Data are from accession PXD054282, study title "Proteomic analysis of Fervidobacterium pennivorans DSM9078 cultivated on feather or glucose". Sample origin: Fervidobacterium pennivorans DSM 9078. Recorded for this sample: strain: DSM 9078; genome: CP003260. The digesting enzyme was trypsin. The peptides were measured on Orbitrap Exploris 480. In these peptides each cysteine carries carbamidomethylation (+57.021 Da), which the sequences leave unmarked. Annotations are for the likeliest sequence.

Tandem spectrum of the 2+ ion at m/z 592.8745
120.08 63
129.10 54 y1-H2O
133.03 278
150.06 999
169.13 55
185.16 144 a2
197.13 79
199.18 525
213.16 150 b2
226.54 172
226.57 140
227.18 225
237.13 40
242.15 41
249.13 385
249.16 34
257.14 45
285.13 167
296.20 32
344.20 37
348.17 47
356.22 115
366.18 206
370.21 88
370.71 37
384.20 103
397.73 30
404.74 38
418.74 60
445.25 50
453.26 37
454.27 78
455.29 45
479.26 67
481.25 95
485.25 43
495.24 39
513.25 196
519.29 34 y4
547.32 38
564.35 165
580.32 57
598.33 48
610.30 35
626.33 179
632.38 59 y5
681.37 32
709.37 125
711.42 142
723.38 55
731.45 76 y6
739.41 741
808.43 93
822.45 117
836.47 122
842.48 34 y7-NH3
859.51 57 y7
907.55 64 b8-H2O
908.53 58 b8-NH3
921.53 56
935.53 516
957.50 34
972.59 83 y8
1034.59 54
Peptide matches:
1) VLLQVLMQLK (prob. 90%)
Elemental formula: C55H101N13O13S | Calculated monoisotopic mass: 1183.7363 Da | Precursor error: -1.5 ppm | Cleavages seen: 5 of 9 | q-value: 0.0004 | Organism: Fervidobacterium pennivorans | Observed mass: 1183.734 Da | Residues whose order the peaks leave open: V1-L2, M7-K10